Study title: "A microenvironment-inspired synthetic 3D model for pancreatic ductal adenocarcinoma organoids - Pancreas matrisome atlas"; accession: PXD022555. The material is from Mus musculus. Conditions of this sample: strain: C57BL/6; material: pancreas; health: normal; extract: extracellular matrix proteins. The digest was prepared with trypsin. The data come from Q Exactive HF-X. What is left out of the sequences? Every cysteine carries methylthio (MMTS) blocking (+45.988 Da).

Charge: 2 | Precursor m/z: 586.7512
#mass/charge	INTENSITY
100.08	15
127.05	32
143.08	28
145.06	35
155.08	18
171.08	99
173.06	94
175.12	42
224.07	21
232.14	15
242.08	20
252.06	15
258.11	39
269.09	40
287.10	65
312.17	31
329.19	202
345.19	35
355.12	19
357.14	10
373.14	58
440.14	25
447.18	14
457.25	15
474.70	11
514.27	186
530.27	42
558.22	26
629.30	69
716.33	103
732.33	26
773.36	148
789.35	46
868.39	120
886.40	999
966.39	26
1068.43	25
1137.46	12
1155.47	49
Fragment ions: {"143.08": "internal P(+15.99)G-CO", "145.06": "a2", "155.08": "internal PG", "171.08": "internal P(+15.99)G", "173.06": "b2", "175.12": "y1", "232.14": "y2", "258.11": "internal P(+15.99)GS", "269.09": "b3-H2O", "287.10": "b3", "312.17": "y3-NH3", "329.19": "y3", "373.14": "internal P(+15.99)GSD", "440.14": "b5-NH3", "457.25": "y4", "514.27": "y5", "558.22": "internal P(+15.99)GSDGQ", "629.30": "y6", "716.33": "y7", "773.36": "y8", "868.39": "y9-H2O", "886.40": "y9"}
Suggested sequence: DGNP(+15.99)GSDGQPGR [0.75] or other [0.25]
Observed mass: 1171.488 Da